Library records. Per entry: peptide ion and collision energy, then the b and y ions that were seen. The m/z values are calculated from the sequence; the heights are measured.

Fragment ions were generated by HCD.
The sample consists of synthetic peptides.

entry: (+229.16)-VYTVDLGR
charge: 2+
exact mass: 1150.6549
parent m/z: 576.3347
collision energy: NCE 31
mass/charge, norm. int., annotation
175.119, 0.160, y1
232.140, 0.020, y2
329.239, 0.180, b1
345.224, 1.000, y3
460.251, 0.020, y4
492.302, 0.060, b2
559.320, 0.010, y5
593.350, 0.090, b3
660.367, 0.050, y6
692.418, 0.070, b4
807.445, 0.910, b5
823.431, 0.220, y7
920.529, 0.070, b6
977.551, 0.080, b7
$$$$

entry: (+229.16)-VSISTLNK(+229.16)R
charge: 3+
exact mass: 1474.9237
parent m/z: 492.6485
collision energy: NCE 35
mass/charge, norm. int., annotation
175.119, 0.618, y1
266.692, 0.088, y2^2+
323.714, 0.059, y3^2+
329.239, 0.353, b1
380.256, 0.088, y4^2+
416.271, 0.353, b2
430.779, 0.059, y5^2+
474.295, 0.177, y6^2+
529.355, 0.323, b3
530.837, 0.147, y7^2+
574.353, 1.000, y8^2+
616.387, 0.353, b4
646.420, 0.088, y3
651.413, 0.559, b8^2+
717.434, 0.382, b5
759.504, 0.029, y4
830.518, 0.059, b6
860.552, 0.029, y5
944.561, 0.029, b7
947.584, 0.088, y6
1147.700, 0.059, y8
$$$$

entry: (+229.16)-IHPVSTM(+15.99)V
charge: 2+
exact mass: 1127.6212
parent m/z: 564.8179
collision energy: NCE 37
mass/charge, norm. int., annotation
118.086, 0.010, y1
265.122, 0.200, y2
338.721, 0.270, b4^2+
343.254, 0.310, b1
366.169, 0.050, y3
382.237, 0.140, b5^2+
432.761, 0.050, b6^2+
453.201, 0.020, y4
480.313, 1.000, b2
506.278, 0.020, b7^2+
577.366, 0.090, b3
649.323, 0.020, y6
676.434, 0.190, b4
763.466, 0.070, b5
864.514, 0.020, b6
$$$$

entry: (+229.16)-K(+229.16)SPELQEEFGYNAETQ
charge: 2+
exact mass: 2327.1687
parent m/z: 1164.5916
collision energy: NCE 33
mass/charge, norm. int., annotation
147.076, 0.150, y1
248.124, 0.270, y2
377.167, 0.020, y3
448.204, 0.030, y4
562.247, 0.030, y5
587.428, 0.320, b1
674.460, 0.280, b2
700.395, 0.820, b8^2+
725.310, 0.010, y6
773.930, 0.530, b9^2+
782.332, 0.010, y7
802.440, 1.000, b10^2+
883.972, 0.480, b11^2+
900.555, 0.210, b4
929.400, 0.030, y8
940.993, 0.850, b12^2+
976.512, 0.540, b13^2+
1013.640, 0.150, b5
1041.033, 0.480, b14^2+
1091.557, 0.180, b15^2+
1141.698, 0.180, b6
1270.741, 0.160, b7
1399.783, 0.190, b8
1546.852, 0.090, b9
1603.873, 0.060, b10
1766.937, 0.030, b11
1880.979, 0.010, b12
$$$$

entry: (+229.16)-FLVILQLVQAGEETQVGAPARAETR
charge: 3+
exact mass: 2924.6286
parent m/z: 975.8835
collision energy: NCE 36
mass/charge, norm. int., annotation
175.119, 0.364, y1
276.167, 0.909, y2
377.239, 0.636, b1
476.246, 0.091, y4
490.323, 0.727, b2
589.391, 1.000, b3
628.839, 0.273, y12^2+
693.360, 0.091, y13^2+
702.475, 0.909, b4
786.392, 0.091, y15^2+
815.559, 0.455, b5
928.496, 0.091, y9
943.618, 0.545, b6
1056.046, 0.091, y20^2+
1056.702, 0.182, b7
1112.588, 0.182, y21^2+
1155.770, 0.182, b8
1218.664, 0.091, y23^2+
$$$$

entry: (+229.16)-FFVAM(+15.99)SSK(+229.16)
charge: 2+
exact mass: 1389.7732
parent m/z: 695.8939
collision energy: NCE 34
mass/charge, norm. int., annotation
376.276, 0.370, y1
377.239, 1.000, b1
463.308, 0.390, y2
524.307, 0.850, b2
550.340, 0.430, y3
623.375, 0.670, b3
694.413, 0.420, b4
697.375, 0.090, y4
768.412, 0.200, y5
841.448, 0.050, b5
867.481, 0.080, y6
928.480, 0.020, b6
1014.549, 0.090, y7
$$$$